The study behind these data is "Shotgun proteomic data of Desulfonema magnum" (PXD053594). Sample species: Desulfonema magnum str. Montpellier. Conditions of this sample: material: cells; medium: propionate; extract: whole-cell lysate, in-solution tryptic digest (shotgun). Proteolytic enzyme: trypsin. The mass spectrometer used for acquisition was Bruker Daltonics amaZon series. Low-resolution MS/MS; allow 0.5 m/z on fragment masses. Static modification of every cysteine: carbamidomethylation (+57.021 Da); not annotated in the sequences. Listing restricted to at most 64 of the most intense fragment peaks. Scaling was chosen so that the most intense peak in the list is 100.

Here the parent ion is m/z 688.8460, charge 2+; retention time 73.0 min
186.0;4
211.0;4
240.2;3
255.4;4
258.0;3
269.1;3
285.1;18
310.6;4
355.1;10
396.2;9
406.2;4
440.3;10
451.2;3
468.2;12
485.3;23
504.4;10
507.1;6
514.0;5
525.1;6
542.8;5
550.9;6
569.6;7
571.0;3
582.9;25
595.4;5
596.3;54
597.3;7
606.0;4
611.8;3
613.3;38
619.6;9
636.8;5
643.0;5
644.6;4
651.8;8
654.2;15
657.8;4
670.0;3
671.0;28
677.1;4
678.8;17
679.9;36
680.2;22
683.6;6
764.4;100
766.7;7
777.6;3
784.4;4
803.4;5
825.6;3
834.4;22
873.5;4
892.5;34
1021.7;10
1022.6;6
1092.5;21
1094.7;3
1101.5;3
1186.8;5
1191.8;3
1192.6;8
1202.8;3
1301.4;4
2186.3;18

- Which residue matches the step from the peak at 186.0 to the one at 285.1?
  The step is 99.1; valine (V) has residue mass 99.1 and matches it.

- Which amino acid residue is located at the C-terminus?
  R (arginine).

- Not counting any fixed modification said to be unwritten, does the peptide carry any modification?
  No reportable modification.

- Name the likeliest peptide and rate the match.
  NAVAEGAPYDLTR
Probability: 0.99
Lower-ranked matches: -

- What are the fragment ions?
  186.0: b2, 285.1: b3, 468.2: b5-NH3, 485.3: b5, 504.4: y4, 525.1: b6-NH3, 595.4: b7-H2O, 596.3: y11++ or b7-NH3, 613.3: b7, 679.9: precursor-H2O++, 764.4: y6, 873.5: b9, 892.5: y8, 1021.7: y9, 1022.6: y9 iso1, 1092.5: y10, 1101.5: b11

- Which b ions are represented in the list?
  b2, b3, b5, b7, b9 and b11.